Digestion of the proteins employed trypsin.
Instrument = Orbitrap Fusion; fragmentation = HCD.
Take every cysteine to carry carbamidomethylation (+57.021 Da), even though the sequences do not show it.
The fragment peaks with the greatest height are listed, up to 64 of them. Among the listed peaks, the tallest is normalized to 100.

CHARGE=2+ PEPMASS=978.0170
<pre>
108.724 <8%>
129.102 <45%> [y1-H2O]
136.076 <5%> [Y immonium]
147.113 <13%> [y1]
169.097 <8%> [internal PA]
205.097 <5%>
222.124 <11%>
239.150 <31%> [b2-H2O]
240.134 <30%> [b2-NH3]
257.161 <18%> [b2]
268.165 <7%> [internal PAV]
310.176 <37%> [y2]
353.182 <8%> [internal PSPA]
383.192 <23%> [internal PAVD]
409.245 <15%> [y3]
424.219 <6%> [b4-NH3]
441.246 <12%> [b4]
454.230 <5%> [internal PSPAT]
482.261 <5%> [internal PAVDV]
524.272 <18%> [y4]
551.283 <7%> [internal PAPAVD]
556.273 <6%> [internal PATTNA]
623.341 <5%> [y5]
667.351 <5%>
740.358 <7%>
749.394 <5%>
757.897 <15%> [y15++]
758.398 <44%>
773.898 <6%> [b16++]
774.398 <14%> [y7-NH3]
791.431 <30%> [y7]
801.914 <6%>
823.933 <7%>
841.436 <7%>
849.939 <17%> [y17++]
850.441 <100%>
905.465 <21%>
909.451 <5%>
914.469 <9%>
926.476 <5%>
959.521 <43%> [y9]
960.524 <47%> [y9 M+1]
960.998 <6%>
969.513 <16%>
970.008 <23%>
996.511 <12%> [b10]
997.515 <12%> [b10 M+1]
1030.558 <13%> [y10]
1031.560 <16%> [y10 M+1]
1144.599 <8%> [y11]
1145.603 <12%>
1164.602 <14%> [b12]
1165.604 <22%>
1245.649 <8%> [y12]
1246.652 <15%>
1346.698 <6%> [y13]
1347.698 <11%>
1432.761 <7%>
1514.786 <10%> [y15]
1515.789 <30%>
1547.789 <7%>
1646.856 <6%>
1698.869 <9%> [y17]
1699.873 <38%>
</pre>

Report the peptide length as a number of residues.
Residues: 19.

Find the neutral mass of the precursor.
Taking the proton mass 1.00728 off the m/z and then multiplying by 2 gives 1954.019 Da.

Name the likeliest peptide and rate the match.
KQPSPATTNAPAPAVDVYK [99%]

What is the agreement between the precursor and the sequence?
Referenced to the computed m/z of 978.0153, the error is +1.8 ppm.

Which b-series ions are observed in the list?
b2, b4, b10, b12 and b16.